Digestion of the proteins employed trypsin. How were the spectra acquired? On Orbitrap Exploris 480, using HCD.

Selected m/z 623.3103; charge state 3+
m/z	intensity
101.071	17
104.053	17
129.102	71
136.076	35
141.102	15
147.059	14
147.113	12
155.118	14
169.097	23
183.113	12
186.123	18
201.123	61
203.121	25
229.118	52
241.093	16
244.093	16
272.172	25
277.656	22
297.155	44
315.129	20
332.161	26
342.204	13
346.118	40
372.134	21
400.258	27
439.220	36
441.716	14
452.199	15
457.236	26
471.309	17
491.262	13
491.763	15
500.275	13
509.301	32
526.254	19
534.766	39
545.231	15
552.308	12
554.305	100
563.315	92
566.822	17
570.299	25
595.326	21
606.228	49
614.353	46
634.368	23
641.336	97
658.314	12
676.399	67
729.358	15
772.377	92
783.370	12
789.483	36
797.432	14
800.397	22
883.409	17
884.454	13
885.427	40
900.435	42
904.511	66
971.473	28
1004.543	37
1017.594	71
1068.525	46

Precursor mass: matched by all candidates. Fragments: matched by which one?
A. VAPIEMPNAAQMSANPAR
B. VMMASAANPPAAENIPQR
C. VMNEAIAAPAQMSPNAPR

VMNEAIAAPAQMSPNAPR, option C. Ion types: b and y; matched: 1 for A, 0 for B and 11 for C.

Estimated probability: 0.99
Peak labels: 272.17 (y2) | 554.31 (y5) | 277.66 (y5²⁺) | 641.34 (y6) | 772.38 (y7) | 900.44 (y8) | 971.47 (y9) | 1068.53 (y10) | 534.77 (y10²⁺) | 729.36 (b7) | 800.40 (b8) | 883.41 (y8-NH3) | 441.72 (y8-H2O²⁺) | 526.25 (y10-NH3²⁺) | 783.37 (b8-NH3) | 203.12 (a2) | 297.16 (internal-PAQ) | 315.13 (internal-NEA) | 101.07 (Q immonium) | 104.05 (M immonium)
Probably co-isolated: EVLDLIGGSSKK, charge 2, m/z 623.36; its peaks: 147.11 (y1) | 229.12 (b2) | 342.20 (b3) | 563.32 (y6) | 676.40 (y7) | 789.48 (y8) | 904.51 (y9) | 1017.59 (y10)